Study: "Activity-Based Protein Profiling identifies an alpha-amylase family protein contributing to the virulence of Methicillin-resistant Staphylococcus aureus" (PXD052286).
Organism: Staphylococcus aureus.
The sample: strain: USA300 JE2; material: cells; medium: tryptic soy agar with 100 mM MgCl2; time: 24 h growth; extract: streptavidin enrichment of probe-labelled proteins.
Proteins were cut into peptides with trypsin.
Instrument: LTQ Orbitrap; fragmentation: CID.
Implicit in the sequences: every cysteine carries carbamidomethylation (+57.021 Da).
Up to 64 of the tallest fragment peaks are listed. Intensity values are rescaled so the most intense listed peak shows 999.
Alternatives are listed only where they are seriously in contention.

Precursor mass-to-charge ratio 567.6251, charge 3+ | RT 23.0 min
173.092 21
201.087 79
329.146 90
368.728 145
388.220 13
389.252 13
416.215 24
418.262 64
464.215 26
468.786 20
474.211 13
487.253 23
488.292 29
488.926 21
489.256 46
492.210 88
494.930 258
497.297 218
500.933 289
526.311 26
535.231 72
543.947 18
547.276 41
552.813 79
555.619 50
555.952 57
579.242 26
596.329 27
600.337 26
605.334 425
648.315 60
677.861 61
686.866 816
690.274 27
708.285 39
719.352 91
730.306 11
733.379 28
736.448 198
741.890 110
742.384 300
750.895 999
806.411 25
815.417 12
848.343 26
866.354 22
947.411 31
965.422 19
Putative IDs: {"AEQYSEGTVPLHTLR": "high, 99%"}
PTMs: none
Intensity explained: 84%
Organism: Staphylococcus aureus
Peak annotations: 173.092 -> a2, 201.087 -> b2, 329.146 -> b3, 368.728 -> y6^2, 389.252 -> y3, 418.262 -> y7^2, 464.215 -> a4, 468.786 -> y8^2, 488.292 -> y9-H2O^2, 492.210 -> b4, 497.297 -> y9^2, 500.933 -> y13^3, 526.311 -> y4, 543.947 -> y14^3, 552.813 -> y10-H2O^2, 579.242 -> b5, 596.329 -> y11-H2O^2, 605.334 -> y11^2, 677.861 -> y12-H2O^2, 686.866 -> y12^2, 690.274 -> b6-H2O, 708.285 -> b6, 736.448 -> y6, 741.890 -> y13-H2O^2, 742.384 -> y13-NH3^2, 750.895 -> y13^2, 806.411 -> y14-H2O^2, 815.417 -> y14^2, 848.343 -> b8-H2O, 866.354 -> b8, 947.411 -> b9-H2O, 965.422 -> b9